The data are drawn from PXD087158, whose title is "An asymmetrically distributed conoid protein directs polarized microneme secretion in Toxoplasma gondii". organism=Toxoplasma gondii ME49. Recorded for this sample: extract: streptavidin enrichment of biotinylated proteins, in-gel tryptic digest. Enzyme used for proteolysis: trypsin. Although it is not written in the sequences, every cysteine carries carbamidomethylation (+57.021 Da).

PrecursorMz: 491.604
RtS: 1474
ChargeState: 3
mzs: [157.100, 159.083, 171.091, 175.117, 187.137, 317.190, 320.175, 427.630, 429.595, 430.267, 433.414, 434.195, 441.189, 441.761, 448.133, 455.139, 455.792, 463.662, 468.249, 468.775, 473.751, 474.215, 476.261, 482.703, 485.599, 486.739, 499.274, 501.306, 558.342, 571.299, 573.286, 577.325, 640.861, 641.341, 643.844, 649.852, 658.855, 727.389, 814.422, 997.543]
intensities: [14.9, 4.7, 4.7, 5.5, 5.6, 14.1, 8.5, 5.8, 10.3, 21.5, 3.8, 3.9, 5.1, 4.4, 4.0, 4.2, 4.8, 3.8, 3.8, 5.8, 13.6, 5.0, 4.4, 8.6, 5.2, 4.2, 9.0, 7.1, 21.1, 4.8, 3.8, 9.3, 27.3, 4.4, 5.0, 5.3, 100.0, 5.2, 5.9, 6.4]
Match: GVYRPPGSTGALAAR, probability 0.99
Calculated mass: 1471.7896 Da
Bond coverage: 9 of 14
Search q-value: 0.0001
Source protein: Eukaryotic translation initiation factor 2A (TGME49_258740, A0A125YPB8)
Residues: 523-537
Protein's organism: Toxoplasma gondii
Observed mass: 1471.790 Da
Fragment annotation: 175.117 is y1, 317.190 is y3, 501.306 is y5, 558.342 is y6, 997.543 is y11, 499.274 is y11 2+, 577.325 is y12 2+, 658.855 is y13 2+, 157.100 is b2, 476.261 is b4, 727.389 is b7, 814.422 is b8, 486.739 is b10 2+, 649.852 is b14 2+, 641.341 is b14-NH3 2+, 485.599 is precursor-H2O 3+